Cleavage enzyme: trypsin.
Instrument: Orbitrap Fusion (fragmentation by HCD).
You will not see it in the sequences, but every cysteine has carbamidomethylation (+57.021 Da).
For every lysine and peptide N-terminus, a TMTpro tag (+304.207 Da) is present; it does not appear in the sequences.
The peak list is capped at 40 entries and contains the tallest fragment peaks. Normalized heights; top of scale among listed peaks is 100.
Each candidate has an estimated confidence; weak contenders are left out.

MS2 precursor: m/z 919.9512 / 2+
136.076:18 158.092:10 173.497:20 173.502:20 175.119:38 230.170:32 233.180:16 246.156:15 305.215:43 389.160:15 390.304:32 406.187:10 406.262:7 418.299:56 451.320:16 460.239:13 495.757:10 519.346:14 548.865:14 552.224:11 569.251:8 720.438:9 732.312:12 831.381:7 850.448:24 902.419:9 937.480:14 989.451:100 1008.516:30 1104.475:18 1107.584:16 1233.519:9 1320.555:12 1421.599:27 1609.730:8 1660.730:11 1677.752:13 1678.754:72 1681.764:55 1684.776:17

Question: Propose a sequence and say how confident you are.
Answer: LTSEDSAVYYCAR
Match probability: 99%

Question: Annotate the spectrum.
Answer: 136.076 immonium Y; 158.092 y1-NH3; 175.119 y1; 246.156 y2; 305.215 tag ion; 389.160 y3-NH3; 390.304 a1; 406.187 y3; 418.299 b1; 519.346 b2; 552.224 y4-NH3; 569.251 y4; 732.312 y5; 831.381 y6; 850.448 b5; 902.419 y7; 937.480 b6; 989.451 y8; 1008.516 b7; 1104.475 y9; 1107.584 b8; 1233.519 y10; 1320.555 y11; 1421.599 y12